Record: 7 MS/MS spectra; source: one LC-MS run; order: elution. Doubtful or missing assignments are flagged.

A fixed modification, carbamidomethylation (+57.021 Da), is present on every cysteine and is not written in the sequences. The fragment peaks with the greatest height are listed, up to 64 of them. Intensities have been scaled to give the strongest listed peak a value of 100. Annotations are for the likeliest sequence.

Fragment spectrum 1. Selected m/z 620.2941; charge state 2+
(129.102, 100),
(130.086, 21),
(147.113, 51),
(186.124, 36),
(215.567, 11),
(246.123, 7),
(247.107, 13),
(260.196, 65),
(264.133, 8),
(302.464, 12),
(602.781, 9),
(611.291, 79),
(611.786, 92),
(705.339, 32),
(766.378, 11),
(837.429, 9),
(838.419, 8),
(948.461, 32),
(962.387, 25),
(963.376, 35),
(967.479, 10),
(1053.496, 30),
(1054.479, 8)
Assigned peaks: nothing assigned
Plausible peptides: not identified

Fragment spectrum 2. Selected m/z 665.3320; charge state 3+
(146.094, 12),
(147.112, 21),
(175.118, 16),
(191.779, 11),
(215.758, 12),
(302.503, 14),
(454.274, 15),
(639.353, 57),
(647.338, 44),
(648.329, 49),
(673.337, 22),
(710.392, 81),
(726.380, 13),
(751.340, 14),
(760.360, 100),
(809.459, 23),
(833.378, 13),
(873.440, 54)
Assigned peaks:
  710.39 y7
  639.35 y6
  809.46 y8
  147.11 y1
  454.27 y4
  751.34 b7
  833.38 b8-17
  726.38 y14^2
Plausible peptides: {"NSNQVHAVSTM(ox)VAGQHGIK": 0.90}
Molecular formula: C82H136N28O28S; Backbone bonds with an ion: 7 of 18; Source protein: L-lactate dehydrogenase (100118743, A0A7M7G2H1); Order not fixed by the main ion series: N1-V5, H6-A7, V8-M11, G14-Q15, H16-I18

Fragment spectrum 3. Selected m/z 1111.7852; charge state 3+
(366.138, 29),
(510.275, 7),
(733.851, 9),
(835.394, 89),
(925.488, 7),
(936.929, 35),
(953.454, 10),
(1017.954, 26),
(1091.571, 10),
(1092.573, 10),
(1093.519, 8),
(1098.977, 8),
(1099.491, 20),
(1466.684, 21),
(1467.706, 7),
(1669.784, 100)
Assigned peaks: nothing assigned
Plausible peptides: not identified

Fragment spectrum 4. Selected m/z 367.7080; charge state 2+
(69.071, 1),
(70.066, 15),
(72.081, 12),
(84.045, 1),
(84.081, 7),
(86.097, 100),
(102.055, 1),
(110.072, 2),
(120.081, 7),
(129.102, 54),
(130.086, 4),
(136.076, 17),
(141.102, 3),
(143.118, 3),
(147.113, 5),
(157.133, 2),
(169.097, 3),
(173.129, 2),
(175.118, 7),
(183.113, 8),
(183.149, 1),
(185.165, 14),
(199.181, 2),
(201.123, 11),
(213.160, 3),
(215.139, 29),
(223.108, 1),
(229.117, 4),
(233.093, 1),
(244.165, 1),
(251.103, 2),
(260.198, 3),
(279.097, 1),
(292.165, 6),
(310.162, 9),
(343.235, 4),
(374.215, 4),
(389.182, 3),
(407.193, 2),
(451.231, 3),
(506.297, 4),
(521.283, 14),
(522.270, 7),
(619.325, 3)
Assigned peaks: nothing assigned
Plausible peptides: no confident match

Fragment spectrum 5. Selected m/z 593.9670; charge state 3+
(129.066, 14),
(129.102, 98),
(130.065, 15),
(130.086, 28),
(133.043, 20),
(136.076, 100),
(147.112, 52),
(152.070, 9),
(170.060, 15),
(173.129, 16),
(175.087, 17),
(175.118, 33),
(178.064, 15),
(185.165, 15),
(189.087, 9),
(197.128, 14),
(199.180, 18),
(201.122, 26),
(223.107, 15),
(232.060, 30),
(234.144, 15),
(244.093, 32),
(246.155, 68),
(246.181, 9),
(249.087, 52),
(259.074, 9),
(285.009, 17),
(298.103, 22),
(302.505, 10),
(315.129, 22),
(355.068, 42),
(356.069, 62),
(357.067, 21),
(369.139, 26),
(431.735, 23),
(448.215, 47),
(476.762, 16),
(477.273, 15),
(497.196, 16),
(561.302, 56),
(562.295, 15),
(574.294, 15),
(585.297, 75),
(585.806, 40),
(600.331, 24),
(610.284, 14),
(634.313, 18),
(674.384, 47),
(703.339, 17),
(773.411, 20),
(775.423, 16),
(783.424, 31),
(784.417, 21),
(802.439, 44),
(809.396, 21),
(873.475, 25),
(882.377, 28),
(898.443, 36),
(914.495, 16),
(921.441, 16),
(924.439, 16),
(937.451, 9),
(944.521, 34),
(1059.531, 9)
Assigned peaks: nothing assigned
Plausible peptides: no reliable match
A peptide near this m/z would explain some peaks: QDAAQLLSDAR, charge 2, m/z 594.30; its peaks: y1 175.12, b2 244.09, y2 246.16, b3 315.13, y4 448.22, y5 561.30, y6 674.38, y7 802.44, y8 873.48, y9 944.52

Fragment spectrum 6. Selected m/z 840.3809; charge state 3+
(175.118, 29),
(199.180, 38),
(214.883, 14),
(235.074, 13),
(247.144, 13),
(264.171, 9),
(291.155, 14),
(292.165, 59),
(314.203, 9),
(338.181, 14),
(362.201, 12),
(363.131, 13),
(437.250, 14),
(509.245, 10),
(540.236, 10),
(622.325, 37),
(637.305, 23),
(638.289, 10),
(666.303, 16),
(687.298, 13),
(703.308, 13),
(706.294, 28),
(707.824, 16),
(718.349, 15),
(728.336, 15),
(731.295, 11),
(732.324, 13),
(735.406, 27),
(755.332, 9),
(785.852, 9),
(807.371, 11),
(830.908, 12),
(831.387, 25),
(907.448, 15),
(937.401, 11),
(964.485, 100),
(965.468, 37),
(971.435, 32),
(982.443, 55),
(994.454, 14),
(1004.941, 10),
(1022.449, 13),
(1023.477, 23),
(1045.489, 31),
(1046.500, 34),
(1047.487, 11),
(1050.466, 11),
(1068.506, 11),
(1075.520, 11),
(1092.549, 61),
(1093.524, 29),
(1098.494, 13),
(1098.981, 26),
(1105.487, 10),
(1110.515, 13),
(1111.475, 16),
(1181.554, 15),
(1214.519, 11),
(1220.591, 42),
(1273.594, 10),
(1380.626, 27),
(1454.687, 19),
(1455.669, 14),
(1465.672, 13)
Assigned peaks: nothing assigned
Plausible peptides: no peptide assigned

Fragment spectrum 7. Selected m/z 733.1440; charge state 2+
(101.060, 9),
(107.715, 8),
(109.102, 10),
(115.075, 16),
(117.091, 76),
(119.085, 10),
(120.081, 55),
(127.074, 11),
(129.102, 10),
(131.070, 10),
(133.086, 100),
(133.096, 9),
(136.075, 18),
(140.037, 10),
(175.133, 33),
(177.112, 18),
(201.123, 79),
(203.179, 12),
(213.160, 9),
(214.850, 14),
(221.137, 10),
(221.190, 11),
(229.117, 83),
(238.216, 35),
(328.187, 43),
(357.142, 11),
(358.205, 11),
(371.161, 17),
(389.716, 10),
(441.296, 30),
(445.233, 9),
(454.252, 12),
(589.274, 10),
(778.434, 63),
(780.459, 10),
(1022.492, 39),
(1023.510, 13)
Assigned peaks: nothing assigned
Plausible peptides: no peptide assigned

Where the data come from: Organism: Nasonia vitripennis. The sample was digested using trypsin. Instrument = Q Exactive HF.